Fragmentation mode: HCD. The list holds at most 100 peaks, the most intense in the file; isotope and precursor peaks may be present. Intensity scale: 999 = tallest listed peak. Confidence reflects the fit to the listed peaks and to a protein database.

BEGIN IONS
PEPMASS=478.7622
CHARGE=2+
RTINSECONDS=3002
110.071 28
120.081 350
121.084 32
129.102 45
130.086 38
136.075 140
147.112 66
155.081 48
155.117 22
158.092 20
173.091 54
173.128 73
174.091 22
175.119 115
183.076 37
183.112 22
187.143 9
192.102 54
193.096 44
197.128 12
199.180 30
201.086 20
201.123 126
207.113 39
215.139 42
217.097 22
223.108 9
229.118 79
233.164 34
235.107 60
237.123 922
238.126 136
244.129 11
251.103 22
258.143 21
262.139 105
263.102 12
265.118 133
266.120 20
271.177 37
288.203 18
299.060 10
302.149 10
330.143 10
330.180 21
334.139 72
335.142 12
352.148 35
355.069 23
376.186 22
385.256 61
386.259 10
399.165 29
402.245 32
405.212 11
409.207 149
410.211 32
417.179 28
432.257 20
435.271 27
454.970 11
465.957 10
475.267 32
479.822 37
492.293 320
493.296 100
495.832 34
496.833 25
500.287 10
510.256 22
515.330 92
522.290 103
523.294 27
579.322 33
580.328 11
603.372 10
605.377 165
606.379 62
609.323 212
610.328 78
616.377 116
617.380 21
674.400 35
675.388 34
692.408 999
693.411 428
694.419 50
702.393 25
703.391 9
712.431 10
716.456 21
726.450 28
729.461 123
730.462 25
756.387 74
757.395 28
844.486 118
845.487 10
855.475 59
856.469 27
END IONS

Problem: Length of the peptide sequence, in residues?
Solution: The peptide has 8 residues.

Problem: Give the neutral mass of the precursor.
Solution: Using (m/z − 1.00728) × 2, the mass is 955.510 Da.

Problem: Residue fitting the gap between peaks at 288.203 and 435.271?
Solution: The gap amounts to 147.068; the matching residue is phenylalanine (F) at residue mass 147.068.

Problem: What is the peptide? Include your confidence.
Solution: TYSIGFLR
ID confidence: 99%
Other possibilities: n/a

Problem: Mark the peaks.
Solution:
y1+	175.119
y2+	288.203
y3+	435.271
y4+	492.293
y5+	605.377
y6+	692.408
y7+	855.475
b2+	265.118
b3+	352.148
y1-NH3+	158.092
y2-NH3+	271.177
y4-NH3+	475.267
y6-H2O+	674.400
b3-H2O+	334.139
a2+	237.123
SI-CO internal	173.128
SI-H2O internal	183.112
SI internal	201.123
YS-CO internal	223.108
YS internal	251.103
SIG internal	258.143
SIGF internal	405.212
Imm-F	120.081
Imm-Y	136.075
Imm-F isotope	121.084
a2+ isotope	238.126
b2+ isotope	266.120
b3-H2O+ isotope	335.142
y4+ isotope	493.296
y5+ isotope	606.379
y6+ isotope	693.411
y6+ 2nd isotope	694.419

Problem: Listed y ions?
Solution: y1, y2, y3, y4, y5, y6 and y7.

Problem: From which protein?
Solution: Transmembrane protein 184A (TMEM184A, Q6ZMB5), residues 173 to 180; the same sequence is also encoded elsewhere (other genes: 1).